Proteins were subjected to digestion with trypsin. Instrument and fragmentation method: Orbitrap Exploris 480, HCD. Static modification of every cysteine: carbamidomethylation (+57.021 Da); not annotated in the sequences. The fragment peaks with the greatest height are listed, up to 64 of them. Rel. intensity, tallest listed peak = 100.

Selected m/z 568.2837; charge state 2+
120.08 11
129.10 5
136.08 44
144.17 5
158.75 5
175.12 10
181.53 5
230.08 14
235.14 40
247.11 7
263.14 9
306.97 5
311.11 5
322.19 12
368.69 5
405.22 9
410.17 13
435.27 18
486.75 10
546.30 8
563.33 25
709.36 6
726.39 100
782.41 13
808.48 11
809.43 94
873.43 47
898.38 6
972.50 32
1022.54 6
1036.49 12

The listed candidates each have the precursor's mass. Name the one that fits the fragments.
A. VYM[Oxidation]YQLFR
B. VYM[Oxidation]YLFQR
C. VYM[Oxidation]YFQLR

VYM[Oxidation]YQLFR, option A. Matched b and y ions: 9 for A, 7 for B and 7 for C.

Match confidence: 99%
Peaks accounted for:
m/z 120.08: imm. F
m/z 136.08: imm. Y
m/z 175.12: y1
m/z 235.14: a2
m/z 263.14: b2
m/z 311.11: YM[Oxidation] internal
m/z 322.19: y2
m/z 410.17: b3
m/z 435.27: y3
m/z 546.30: y4-NH3
m/z 563.33: y4
m/z 726.39: y5
m/z 809.43: y6-CH4SO
m/z 873.43: y6
m/z 972.50: y7-CH4SO
m/z 1036.49: y7